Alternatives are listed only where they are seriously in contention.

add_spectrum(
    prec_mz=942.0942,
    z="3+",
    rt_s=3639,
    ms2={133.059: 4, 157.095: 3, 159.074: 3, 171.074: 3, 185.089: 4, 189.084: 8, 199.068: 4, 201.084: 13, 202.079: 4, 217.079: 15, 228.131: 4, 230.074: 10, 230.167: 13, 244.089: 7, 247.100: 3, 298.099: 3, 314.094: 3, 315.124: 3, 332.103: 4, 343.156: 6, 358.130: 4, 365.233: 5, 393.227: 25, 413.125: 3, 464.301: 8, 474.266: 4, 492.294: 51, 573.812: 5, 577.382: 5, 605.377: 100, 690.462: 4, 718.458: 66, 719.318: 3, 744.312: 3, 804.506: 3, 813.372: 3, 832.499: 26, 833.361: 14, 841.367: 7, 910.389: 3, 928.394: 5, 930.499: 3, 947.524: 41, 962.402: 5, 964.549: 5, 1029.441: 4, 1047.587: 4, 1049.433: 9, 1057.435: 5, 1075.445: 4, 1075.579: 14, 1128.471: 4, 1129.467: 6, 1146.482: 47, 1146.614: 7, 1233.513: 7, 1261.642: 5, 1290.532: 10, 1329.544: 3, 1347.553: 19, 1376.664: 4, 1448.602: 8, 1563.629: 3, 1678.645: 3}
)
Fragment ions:
  605.38 b3
  718.46 b4
  492.29 b2
  1146.48 y11
  947.52 b6
  832.50 b5
  393.23 b1
  1347.55 y14
  217.08 int(DT)
  833.36 y8
  1075.58 b7
  201.08 y2-H2O
  230.17 cleaved tag
  1290.53 y13
  230.07 int(ND)
  1049.43 y10
  189.08 int(DT-CO)
  1448.60 y15
  464.30 a2
  1146.61 b8
  244.09 int(DQ)
  1233.51 y12
  343.16 int(LND)
  1129.47 y11-H2O 13C
  962.40 y9
  577.38 a3
  1261.64 b9
  365.23 a1
  202.08 int(GGS)
  1047.59 a7
  1128.47 y11-H2O
  1376.66 b10
  228.13 int(LN)
  690.46 a4
  199.07 int(DT-H2O)
  185.09 int(SP)
  358.13 int(NDQ)
  332.10 int(DDT)
  159.07 int(TG)
  1329.54 y14-H2O
  157.10 int(SP-CO)
  930.50 b6-NH3
  719.32 y7
  1563.63 y16
  314.09 int(DDT-H2O)
  804.51 a5
  315.12 int(DQA)
  1678.65 y17
Candidate: (tmt)-YVLLNDQADDTGGSPSENRGAESEA
P(correct): 99%
Also possible: none close
Mods: a TMT 6/10/11-plex tag on the N-terminus; Error: -13.8 ppm; Share of listed intensity explained: 91%; Cleavages seen: 18 of 24; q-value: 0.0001; Organism: Mus musculus

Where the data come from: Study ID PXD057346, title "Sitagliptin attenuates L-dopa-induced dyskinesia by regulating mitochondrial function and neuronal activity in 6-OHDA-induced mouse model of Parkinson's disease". This sample is of Mus musculus origin. Experimental condition: run type: fraction series; material: striatum; mixed conditions: vehicle + L-dopa and sitagliptin + L-dopa; fraction: fraction 01. The enzyme used for digestion was trypsin. The fragmentation method was HCD, and the measurements were made on Orbitrap Exploris 240.